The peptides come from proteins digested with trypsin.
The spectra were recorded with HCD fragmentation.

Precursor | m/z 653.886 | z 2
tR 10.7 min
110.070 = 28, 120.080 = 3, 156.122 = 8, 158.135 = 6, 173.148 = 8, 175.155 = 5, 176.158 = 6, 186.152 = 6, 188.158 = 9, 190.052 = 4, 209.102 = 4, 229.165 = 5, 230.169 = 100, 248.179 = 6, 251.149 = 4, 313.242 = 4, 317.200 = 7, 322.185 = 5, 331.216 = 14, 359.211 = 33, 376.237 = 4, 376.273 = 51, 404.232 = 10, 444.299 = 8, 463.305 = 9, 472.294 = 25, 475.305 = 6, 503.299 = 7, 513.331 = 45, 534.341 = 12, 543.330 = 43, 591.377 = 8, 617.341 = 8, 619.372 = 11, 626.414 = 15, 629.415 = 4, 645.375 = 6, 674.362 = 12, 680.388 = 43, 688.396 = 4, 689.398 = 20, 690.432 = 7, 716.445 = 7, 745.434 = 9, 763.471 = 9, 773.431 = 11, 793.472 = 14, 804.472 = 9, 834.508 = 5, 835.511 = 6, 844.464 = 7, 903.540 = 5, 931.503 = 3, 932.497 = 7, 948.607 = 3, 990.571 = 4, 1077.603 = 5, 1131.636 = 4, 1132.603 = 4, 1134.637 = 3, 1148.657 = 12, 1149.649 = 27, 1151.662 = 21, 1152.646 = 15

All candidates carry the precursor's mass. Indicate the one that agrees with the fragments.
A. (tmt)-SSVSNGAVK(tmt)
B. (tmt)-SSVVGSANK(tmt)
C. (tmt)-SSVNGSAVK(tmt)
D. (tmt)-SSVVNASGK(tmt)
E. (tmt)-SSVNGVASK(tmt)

Answer: E ((tmt)-SSVNGVASK(tmt)). Series b and y, matched ions: 8 for A, 8 for B, 11 for C, 9 for D and 15 for E.

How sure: 99%
Peak identities: {"230.169": "cleaved tag", "317.200": "b(1)", "376.237": "a(2)", "376.273": "y(1)", "404.232": "b(2)", "463.305": "y(2)", "475.305": "a(3)", "503.299": "b(3)", "534.341": "y(3)", "617.341": "b(4)", "645.375": "precursor-NH3++", "674.362": "b(5)", "690.432": "y(5)", "745.434": "a(6)", "773.431": "b(6)", "804.472": "y(6)", "844.464": "b(7)", "903.540": "y(7)", "931.503": "b(8)", "990.571": "y(8)"}